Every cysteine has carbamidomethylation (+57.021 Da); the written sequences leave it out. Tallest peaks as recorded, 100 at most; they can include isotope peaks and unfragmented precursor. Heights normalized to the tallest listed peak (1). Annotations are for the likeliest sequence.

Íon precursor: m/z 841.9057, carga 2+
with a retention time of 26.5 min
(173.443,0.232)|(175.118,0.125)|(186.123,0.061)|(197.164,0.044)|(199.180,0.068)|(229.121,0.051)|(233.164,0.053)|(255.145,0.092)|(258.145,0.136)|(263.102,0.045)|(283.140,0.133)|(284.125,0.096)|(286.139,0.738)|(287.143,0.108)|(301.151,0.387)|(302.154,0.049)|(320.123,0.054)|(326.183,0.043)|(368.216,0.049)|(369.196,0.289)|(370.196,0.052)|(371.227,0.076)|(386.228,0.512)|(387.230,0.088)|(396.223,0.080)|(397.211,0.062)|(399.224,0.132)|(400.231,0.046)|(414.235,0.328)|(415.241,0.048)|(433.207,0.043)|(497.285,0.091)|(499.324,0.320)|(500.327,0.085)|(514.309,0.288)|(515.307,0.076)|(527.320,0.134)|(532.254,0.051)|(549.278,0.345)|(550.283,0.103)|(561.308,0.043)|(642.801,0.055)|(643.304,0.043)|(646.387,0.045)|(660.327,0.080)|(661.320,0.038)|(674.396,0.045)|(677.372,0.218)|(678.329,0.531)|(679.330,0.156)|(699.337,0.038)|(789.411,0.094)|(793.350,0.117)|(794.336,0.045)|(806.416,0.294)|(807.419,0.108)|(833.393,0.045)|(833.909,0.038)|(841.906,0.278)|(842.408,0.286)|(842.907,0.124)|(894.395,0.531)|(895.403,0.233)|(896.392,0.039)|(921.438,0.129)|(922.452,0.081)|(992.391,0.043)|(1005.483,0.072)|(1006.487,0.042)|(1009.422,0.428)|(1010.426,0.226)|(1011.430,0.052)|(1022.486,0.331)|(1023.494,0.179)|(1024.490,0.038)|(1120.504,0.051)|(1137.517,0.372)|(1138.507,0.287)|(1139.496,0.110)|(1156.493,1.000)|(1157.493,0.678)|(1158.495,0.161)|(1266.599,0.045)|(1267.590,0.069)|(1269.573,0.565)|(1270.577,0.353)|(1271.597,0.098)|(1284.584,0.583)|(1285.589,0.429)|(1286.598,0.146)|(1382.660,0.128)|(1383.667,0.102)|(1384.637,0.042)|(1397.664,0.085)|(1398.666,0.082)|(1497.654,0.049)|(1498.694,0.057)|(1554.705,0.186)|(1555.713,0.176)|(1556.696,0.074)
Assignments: 175.118 y1, 549.278 y4, 678.329 y5, 793.350 y6, 894.395 y7, 1009.422 y8, 1156.493 y9, 1269.573 y10, 1382.660 y11, 1554.705 y13, 186.123 b2, 301.151 b3, 414.235 b4, 527.320 b5, 674.396 b6, 789.411 b7, 1005.483 b9, 532.254 y4-NH3, 992.391 y8-NH3, 283.140 b3-H2O, 284.125 b3-NH3, 396.223 b4-H2O, 397.211 b4-NH3, 499.324 a5, 833.393 prec-NH3 2+, 841.906 prec 2+, 263.102 internal FD, 286.139 internal GDI, 399.224 internal GDII, 287.143 internal GDI isotope, 302.154 b3 isotope, 400.231 internal GDII isotope, 415.241 b4 isotope, 500.327 a5 isotope, 550.283 y4 isotope, 679.330 y5 isotope, 842.408 prec 2+ isotope, 842.907 prec 2+ 2nd isotope, 895.403 y7 isotope, 1006.487 b9 isotope, 1010.426 y8 isotope, 1011.430 y8 2nd isotope, 1157.493 y9 isotope, 1158.495 y9 2nd isotope, 1270.577 y10 isotope, 1383.667 y11 isotope, 1555.713 y13 isotope
Interpretation: KGDIIFDTDEYPNR
Confidence: firm
PTMs: none; Formula: C74H111N19O26; Mass error: +1.2 ppm; Bond coverage: 11 of 13; From protein: Acetyl-CoA C-acetyltransferase (atoB, D5RE94); Residues: 209-222; Residues whose order the peaks leave open: Y11-N13

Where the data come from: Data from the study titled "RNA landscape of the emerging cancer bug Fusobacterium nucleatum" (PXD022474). The analysed material came from Fusobacterium nucleatum subsp. nucleatum ATCC 23726. Enzyme used for proteolysis: trypsin. Recorded with HCD fragmentation (instrument: Orbitrap Fusion).